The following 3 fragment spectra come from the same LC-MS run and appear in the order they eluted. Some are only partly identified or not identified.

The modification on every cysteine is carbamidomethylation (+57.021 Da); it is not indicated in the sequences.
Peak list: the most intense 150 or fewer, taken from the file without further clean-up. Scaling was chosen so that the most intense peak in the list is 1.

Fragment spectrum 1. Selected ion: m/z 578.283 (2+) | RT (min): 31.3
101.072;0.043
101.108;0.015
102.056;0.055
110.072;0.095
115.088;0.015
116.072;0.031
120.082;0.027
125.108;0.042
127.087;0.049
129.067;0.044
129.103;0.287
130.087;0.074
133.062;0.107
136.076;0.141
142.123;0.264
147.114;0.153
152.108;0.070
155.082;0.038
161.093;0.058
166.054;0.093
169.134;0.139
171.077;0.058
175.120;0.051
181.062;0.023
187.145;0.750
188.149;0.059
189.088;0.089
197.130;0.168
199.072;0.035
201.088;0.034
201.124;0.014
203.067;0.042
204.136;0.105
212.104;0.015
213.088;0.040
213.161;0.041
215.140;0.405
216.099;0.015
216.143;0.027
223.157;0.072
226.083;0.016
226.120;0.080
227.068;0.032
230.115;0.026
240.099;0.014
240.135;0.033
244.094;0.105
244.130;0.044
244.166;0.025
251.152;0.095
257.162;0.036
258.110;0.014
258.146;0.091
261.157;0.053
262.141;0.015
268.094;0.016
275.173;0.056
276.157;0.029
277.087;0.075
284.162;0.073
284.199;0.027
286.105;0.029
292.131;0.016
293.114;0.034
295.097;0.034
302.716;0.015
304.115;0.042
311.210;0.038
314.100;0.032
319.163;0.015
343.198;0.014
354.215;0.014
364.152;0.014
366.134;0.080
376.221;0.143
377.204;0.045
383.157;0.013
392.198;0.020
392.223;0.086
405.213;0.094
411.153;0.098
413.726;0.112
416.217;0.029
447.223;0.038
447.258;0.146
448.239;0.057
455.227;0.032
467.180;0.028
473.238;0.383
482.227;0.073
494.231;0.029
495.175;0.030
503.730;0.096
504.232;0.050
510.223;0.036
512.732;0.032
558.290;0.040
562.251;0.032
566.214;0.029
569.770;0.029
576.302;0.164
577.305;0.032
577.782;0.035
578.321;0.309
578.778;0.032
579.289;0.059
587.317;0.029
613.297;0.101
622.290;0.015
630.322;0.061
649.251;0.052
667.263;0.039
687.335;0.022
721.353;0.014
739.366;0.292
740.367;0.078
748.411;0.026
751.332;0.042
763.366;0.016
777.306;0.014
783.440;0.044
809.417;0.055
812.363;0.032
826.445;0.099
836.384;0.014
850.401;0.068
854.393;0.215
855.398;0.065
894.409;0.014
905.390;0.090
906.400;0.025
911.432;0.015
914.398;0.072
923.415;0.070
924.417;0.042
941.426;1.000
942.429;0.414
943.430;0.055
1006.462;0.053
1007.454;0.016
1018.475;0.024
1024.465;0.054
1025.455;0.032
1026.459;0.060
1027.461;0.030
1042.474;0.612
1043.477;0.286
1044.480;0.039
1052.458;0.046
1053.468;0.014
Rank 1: ITSDYQ[Deamidated]ATQK
P(correct): 0.99
Share of listed intensity explained: 57% | Protein: Desmoglein-3 (DSG3, P32926)
Identified fragments:
m/z 101.072: imm Q
m/z 101.108: imm K
m/z 129.103: y1-H2O
m/z 130.087: y1-NH3
m/z 136.076: imm Y
m/z 147.114: y1
m/z 161.093: int(TS-CO)
m/z 171.077: int(TS-H2O)
m/z 187.145: a2
m/z 188.149: a2 isotope
m/z 189.088: int(TS)
m/z 197.130: b2-H2O
m/z 201.088: int(Q[Deamidated]A)
m/z 203.067: int(SD)
m/z 212.104: int(TQ-H2O)
m/z 215.140: b2
m/z 216.143: b2 isotope
m/z 230.115: int(TQ)
m/z 257.162: y2-H2O
m/z 258.146: y2-NH3
m/z 275.173: y2
m/z 284.162: b3-H2O
m/z 286.105: int(TSD-H2O)
m/z 293.114: int(YQ[Deamidated])
m/z 304.115: int(TSD)
m/z 364.152: int(YQ[Deamidated]A)
m/z 366.134: int(SDY)
m/z 376.221: y3
m/z 447.258: y4
m/z 467.180: int(TSDY)
m/z 495.175: int(SDYQ[Deamidated])
m/z 512.732: y9-H2O(2+)
m/z 558.290: y5-H2O
m/z 562.251: b5-H2O
m/z 569.770: prec-NH3(2+)
m/z 576.302: y5
m/z 577.305: y5 isotope
m/z 721.353: y6-H2O
m/z 739.366: y6
m/z 740.367: y6 isotope
m/z 836.384: y7-H2O
m/z 854.393: y7
m/z 855.398: y7 isotope
m/z 923.415: y8-H2O
m/z 924.417: y8-H2O isotope
m/z 941.426: y8
m/z 942.429: y8 isotope
m/z 943.430: y8 2nd isotope
m/z 1024.465: y9-H2O
m/z 1025.455: y9-NH3
m/z 1042.474: y9
m/z 1043.477: y9 isotope
m/z 1044.480: y9 2nd isotope

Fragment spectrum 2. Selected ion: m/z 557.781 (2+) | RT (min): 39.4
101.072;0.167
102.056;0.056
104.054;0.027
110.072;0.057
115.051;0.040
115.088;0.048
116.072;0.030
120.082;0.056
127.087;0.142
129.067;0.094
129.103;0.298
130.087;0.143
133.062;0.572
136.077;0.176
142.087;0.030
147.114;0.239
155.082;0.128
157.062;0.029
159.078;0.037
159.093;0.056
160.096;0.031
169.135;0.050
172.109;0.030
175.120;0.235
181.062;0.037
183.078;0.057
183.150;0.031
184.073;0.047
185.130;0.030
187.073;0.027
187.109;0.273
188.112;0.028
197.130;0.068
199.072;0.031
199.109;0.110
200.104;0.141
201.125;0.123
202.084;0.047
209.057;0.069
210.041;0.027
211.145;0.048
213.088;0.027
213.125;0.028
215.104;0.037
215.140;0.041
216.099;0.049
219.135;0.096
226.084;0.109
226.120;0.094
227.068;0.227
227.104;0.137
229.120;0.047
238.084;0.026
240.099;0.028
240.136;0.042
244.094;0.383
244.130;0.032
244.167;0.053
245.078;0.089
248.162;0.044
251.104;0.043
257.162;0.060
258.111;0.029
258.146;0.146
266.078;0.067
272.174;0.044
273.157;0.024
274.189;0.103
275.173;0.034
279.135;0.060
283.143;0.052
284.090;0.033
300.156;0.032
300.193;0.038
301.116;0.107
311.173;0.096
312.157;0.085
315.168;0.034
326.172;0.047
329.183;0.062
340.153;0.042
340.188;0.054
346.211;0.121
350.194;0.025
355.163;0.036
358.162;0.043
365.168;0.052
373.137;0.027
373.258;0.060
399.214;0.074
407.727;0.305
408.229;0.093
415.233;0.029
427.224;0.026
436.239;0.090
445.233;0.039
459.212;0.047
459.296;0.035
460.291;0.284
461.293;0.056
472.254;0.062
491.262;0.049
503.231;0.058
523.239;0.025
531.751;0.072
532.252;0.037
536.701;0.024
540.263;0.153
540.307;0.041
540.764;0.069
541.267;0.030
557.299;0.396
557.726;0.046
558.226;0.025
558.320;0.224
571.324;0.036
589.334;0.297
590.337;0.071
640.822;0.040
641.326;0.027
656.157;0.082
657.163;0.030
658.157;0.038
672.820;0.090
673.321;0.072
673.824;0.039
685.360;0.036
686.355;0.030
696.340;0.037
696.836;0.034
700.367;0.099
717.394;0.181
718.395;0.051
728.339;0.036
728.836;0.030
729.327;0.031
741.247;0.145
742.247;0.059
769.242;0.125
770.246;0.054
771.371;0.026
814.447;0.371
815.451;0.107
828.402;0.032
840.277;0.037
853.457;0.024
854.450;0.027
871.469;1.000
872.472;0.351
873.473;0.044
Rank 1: N[Deamidated]QGPQESVVR
P(correct): 0.60
Other possibilities: NQ[Deamidated]GPQESVVR (prob. 0.35)
Localization is not certain.
Protein: Periplakin (PPL, O60437)
Identified fragments (best match):
m/z 101.072: imm Q
m/z 102.056: imm E
m/z 175.120: y1
m/z 216.099: a2
m/z 226.084: b2-H2O
m/z 227.068: b2-NH3
m/z 244.094: b2
m/z 257.162: y2-NH3
m/z 274.189: y2
m/z 283.143: int(QGP)
m/z 284.090: b3-NH3
m/z 301.116: b3
m/z 350.194: y6-H2O(2+)
m/z 355.163: int(PQE)
m/z 373.258: y3
m/z 399.214: y7-NH3(2+)
m/z 407.727: y7(2+)
m/z 408.229: y7(2+) isotope
m/z 436.239: y8(2+)
m/z 460.291: y4
m/z 461.293: y4 isotope
m/z 491.262: y9-H2O(2+)
m/z 541.267: int(PQESV)
m/z 571.324: y5-H2O
m/z 589.334: y5
m/z 590.337: y5 isotope
m/z 700.367: y6-NH3
m/z 717.394: y6
m/z 718.395: y6 isotope
m/z 814.447: y7
m/z 815.451: y7 isotope
m/z 853.457: y8-H2O
m/z 854.450: y8-NH3
m/z 871.469: y8
m/z 872.472: y8 isotope
m/z 873.473: y8 2nd isotope

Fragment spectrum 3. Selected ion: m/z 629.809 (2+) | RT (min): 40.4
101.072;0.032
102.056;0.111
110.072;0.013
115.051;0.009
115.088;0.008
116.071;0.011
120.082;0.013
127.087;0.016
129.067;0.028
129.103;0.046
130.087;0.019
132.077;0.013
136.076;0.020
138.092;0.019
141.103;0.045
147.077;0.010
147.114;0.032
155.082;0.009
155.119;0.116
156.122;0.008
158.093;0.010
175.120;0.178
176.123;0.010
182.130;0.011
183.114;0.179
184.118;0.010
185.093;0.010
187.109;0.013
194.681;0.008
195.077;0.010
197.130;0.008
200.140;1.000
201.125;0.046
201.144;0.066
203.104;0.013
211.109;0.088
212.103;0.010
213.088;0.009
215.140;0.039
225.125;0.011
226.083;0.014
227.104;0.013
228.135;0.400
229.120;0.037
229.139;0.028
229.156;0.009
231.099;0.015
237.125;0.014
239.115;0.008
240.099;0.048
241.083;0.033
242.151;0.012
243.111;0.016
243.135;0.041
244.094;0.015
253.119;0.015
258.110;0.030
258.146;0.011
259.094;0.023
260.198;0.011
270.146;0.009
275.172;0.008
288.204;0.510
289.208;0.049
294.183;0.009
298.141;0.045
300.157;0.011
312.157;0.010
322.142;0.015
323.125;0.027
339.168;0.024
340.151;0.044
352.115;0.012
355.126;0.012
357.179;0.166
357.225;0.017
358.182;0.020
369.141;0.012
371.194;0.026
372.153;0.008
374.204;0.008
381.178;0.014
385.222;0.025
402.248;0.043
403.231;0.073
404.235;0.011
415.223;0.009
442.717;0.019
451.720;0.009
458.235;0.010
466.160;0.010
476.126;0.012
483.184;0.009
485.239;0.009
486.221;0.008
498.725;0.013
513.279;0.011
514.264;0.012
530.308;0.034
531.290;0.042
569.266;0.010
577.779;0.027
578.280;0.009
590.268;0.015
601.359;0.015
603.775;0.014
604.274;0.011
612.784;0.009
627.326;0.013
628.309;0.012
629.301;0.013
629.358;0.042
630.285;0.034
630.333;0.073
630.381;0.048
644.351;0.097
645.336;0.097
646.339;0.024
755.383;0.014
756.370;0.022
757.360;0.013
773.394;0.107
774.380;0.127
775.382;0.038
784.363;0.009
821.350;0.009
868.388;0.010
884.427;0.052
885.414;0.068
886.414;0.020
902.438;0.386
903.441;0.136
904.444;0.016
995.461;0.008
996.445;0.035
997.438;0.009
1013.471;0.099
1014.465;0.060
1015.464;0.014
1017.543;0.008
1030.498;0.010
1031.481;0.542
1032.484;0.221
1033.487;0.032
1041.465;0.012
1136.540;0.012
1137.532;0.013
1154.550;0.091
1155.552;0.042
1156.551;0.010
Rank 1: NLEQENQN[Deamidated]LR
P(correct): 0.80
Other possibilities: NLEQENQ[Deamidated]NLR (prob. 0.15)
Localization is not certain.
Protein: Protein POF1B (POF1B, Q8WVV4)
Identified fragments (best match):
m/z 101.072: imm Q
m/z 102.056: imm E
m/z 158.093: y1-NH3
m/z 175.120: y1
m/z 176.123: y1 isotope
m/z 200.140: a2
m/z 201.125: int(N[Deamidated]L-CO)
m/z 201.144: a2 isotope
m/z 211.109: b2-NH3
m/z 215.140: int(LE-CO)
m/z 225.125: int(LE-H2O)
m/z 226.083: int(EN-H2O)
m/z 228.135: b2
m/z 229.120: int(N[Deamidated]L)
m/z 229.139: b2 isotope
m/z 240.099: int(EQ-H2O)
m/z 243.111: int(NQ)
m/z 243.135: int(LE)
m/z 244.094: int(EN)
m/z 258.110: int(EQ)
m/z 288.204: y2
m/z 289.208: y2 isotope
m/z 339.168: b3-H2O
m/z 340.151: b3-NH3
m/z 357.179: b3
m/z 358.182: b3 isotope
m/z 371.194: int(LEQ)
m/z 372.153: int(QEN)
m/z 385.222: y3-H2O
m/z 403.231: y3
m/z 404.235: y3 isotope
m/z 442.717: y7-H2O(2+)
m/z 451.720: y7(2+)
m/z 485.239: b4
m/z 513.279: y4-H2O
m/z 514.264: y4-NH3
m/z 531.290: y4
m/z 645.336: y5
m/z 646.339: y5 isotope
m/z 756.370: y6-H2O
m/z 774.380: y6
m/z 775.382: y6 isotope
m/z 884.427: y7-H2O
m/z 885.414: y7-NH3
m/z 886.414: y7-NH3 isotope
m/z 902.438: y7
m/z 903.441: y7 isotope
m/z 904.444: y7 2nd isotope
m/z 1013.471: y8-H2O
m/z 1031.481: y8
m/z 1032.484: y8 isotope
m/z 1033.487: y8 2nd isotope

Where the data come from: The analysed material came from Homo sapiens. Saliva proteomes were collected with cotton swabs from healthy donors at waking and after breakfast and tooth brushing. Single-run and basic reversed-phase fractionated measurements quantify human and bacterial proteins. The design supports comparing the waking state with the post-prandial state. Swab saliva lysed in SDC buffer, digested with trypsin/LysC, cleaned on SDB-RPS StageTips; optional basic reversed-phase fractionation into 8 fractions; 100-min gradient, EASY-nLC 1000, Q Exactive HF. Experimental condition: material: saliva; clinical group: healthy; fraction: 6. The protein sample was treated with trypsin for digestion. Fragmentation by HCD.